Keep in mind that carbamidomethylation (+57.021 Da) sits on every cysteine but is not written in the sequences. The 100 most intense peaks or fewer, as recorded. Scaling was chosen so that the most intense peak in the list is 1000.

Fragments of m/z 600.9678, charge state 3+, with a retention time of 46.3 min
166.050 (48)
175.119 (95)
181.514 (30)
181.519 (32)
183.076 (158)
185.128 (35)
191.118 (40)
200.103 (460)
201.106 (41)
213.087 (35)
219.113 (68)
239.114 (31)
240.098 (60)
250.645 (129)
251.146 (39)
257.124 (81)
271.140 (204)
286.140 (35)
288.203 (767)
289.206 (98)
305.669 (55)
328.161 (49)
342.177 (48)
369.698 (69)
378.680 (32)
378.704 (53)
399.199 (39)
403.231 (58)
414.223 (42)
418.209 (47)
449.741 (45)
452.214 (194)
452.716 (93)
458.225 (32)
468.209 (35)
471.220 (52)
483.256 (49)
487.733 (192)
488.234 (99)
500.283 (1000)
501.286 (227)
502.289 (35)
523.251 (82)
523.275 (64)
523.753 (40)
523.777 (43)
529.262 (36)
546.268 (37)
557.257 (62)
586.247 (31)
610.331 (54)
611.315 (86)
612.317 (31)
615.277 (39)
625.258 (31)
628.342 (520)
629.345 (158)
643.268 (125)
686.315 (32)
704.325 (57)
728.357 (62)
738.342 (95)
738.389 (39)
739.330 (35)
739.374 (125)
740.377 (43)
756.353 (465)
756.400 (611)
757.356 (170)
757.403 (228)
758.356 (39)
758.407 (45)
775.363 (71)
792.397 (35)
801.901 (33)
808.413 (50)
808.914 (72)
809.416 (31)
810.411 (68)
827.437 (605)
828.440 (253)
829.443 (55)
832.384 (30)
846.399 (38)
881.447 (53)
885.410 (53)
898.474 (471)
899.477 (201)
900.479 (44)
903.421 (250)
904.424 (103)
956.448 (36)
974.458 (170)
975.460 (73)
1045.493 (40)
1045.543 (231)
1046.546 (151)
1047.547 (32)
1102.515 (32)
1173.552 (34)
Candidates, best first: {"AQAAEDGLFAAQQPDLR": "high, 99%"}
Modified residues: none
Molecular formula: C77H121N23O27
Error: +0.7 ppm
Intensity explained: 86%
Cleavages seen: 15 of 16
Fragment matches: 175.119 (y1), 183.076 (b2-NH3), 191.118 (FA-CO internal), 200.103 (b2), 201.106 (b2 isotope), 213.087 (PD internal), 219.113 (FA internal), 250.645 (y4^2), 251.146 (y4^2 isotope), 257.124 (QQ internal), 271.140 (b3), 286.140 (DGL internal), 288.203 (y2), 289.206 (y2 isotope), 305.669 (y5-H2O^2), 328.161 (AQQ internal), 342.177 (b4), 369.698 (y6-H2O^2), 378.704 (y6^2), 399.199 (AAQQ internal), 403.231 (y3), 414.223 (y7^2), 418.209 (FAAQ internal), 449.741 (y8^2), 471.220 (b5), 483.256 (y4-NH3), 500.283 (y4), 501.286 (y4 isotope), 502.289 (y4 2nd isotope), 523.275 (y9^2), 523.777 (y9^2 isotope), 586.247 (b6), 610.331 (y5-H2O), 611.315 (y5-NH3), 612.317 (y5-NH3 isotope), 615.277 (a7), 625.258 (b7-H2O), 628.342 (y5), 629.345 (y5 isotope), 643.268 (b7), 728.357 (a8), 738.342 (b8-H2O), 738.389 (y6-H2O), 739.330 (b8-NH3), 739.374 (y6-NH3), 740.377 (y6-NH3 isotope), 756.353 (b8), 756.400 (y6), 757.356 (b8 isotope), 757.403 (y6 isotope), 758.356 (b8 2nd isotope), 758.407 (y6 2nd isotope), 792.397 (y15-H2O^2), 810.411 (y7-NH3), 827.437 (y7), 828.440 (y7 isotope), 829.443 (y7 2nd isotope), 881.447 (y8-NH3), 885.410 (b9-H2O), 898.474 (y8), 899.477 (y8 isotope), 900.479 (y8 2nd isotope), 903.421 (b9), 904.424 (b9 isotope), 956.448 (b10-H2O), 974.458 (b10), 975.460 (b10 isotope), 1045.493 (b11), 1045.543 (y9), 1046.546 (y9 isotope), 1047.547 (y9 2nd isotope), 1173.552 (b12)

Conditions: Sample origin: Chlamydomonas reinhardtii. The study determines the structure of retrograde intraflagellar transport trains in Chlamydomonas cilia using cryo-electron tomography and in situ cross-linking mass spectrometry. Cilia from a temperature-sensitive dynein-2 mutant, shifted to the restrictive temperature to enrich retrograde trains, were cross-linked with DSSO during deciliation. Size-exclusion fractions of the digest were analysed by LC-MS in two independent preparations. Sample conditions: strain: CC-4422 (dhc1b-3, mt+); genotype: dhc1b-3 temperature-sensitive dynein-2 heavy chain mutant; material: cilia; treatment: 34 °C for 10 hours, in situ DSSO cross-linking; medium: Tris-acetate-phosphate (TAP); extract: DSSO cross-linked peptides, size exclusion chromatography fraction; fraction: SEC C4. Protease: trypsin. MS instrument: Orbitrap Eclipse.